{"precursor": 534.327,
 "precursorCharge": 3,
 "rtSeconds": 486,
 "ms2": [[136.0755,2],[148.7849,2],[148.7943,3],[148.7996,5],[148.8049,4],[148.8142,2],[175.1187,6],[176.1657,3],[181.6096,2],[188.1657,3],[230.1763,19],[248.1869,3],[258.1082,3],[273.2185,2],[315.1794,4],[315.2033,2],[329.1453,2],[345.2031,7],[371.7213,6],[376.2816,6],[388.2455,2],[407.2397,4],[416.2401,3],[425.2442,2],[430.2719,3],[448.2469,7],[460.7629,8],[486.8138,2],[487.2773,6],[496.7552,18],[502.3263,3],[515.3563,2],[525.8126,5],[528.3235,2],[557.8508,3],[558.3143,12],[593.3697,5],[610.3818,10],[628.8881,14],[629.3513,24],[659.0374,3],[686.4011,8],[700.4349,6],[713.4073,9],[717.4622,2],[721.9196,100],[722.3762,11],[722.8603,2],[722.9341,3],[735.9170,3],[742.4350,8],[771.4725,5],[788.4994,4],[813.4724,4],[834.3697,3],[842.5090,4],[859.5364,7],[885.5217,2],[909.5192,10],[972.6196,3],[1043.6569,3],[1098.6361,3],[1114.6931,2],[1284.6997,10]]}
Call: (+229.16)-DAAAALAAANK(+229.16)R
Confidence: 99%
Modifications: a TMT 6/10/11-plex tag on the N-terminus and a TMT 6/10/11-plex tag on K11
Molecular formula: C63[13C]8H123N19[15N]2O20
Calculated mass: 1599.9462 Da
Intensity explained: 32%
Organism: Escherichia coli
Peak identities: y1 175.1187, y3-NH3²⁺ 315.2033, b1 345.2031, a2 388.2455, b2 416.2401, y6²⁺ 430.2719, y7²⁺ 486.8138, b3 487.2773, y2-NH3 515.3563, parent-H2O³⁺ 528.3235, y9²⁺ 557.8508, b4 558.3143, y10²⁺ 593.3697, y11²⁺ 628.8881, b5 629.3513, y4-NH3 700.4349, y4 717.4622, b6 742.4350, y5-NH3 771.4725, y5 788.4994, b7 813.4724, y6-NH3 842.5090, y6 859.5364, y7 972.6196, y8 1043.6569, y9 1114.6931

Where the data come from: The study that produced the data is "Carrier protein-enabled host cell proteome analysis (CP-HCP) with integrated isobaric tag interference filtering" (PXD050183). Sample: Escherichia coli. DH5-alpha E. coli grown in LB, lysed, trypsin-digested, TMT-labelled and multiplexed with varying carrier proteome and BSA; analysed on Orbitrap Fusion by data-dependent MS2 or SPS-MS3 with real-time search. enzyme=trypsin. Acquisition details: instrument Orbitrap Fusion, fragmentation HCD.